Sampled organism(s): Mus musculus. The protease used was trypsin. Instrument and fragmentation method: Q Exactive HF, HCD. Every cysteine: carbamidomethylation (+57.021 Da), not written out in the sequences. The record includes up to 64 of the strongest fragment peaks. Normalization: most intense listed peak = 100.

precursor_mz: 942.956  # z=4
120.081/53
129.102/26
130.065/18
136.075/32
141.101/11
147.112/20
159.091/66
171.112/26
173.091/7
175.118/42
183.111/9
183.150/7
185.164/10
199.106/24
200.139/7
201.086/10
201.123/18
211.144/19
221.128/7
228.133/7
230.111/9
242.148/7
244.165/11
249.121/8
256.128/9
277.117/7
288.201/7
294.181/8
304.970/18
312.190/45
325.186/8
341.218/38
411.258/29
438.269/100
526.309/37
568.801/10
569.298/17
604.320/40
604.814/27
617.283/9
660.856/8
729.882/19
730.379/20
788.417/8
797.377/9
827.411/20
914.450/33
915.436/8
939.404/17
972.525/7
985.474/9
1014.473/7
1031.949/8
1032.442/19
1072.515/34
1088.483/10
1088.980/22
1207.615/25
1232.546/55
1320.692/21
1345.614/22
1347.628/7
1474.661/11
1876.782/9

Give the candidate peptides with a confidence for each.
TPLVTLSGHTEAISSVLWSDAEEICSASWDHTIR
Confidence: 99%

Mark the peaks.
159.091 immonium W, 171.112 a2, 173.091 int(EA-CO), 175.118 y1, 183.111 int(VT-H2O), 183.150 int(PL-CO), 199.106 b2, 201.086 int(EA), 201.123 int(VT), 211.144 int(PL), 288.201 y2, 294.181 b3-H2O, 312.190 b3, 411.258 b4, 526.309 y4, 568.801 b11²⁺, 604.320 b12²⁺, 660.856 b13²⁺, 788.417 b16-H2O²⁺, 827.411 y6, 914.450 y7, 985.474 y8, 1031.949 y17²⁺, 1032.442 y17²⁺ iso1, 1072.515 y9, 1088.483 y18²⁺, 1088.980 y18²⁺ iso1, 1207.615 b12, 1232.546 y10, 1320.692 b13, 1345.614 y11, 1474.661 y12, 1876.782 y16

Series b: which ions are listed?
b2, b3, b4, b11, b12 and b13.

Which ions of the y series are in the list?
y1, y2, y4, y6, y7, y8, y9, y10, y11, y12, y16, y17 and y18.